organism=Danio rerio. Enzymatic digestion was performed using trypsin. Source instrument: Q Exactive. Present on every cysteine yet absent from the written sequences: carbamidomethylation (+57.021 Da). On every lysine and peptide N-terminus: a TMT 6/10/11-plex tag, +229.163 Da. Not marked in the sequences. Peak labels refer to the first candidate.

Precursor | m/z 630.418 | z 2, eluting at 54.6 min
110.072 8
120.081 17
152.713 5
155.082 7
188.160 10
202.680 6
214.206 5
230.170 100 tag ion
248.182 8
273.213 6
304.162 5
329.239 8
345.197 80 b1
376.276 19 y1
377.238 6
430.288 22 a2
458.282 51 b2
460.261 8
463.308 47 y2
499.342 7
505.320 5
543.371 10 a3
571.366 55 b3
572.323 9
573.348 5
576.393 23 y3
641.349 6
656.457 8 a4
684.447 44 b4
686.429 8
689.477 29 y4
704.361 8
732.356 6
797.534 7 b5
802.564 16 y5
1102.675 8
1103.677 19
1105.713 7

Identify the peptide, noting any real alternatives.
- DIILISK | 99%

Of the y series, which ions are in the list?
y1, y2, y3, y4 and y5.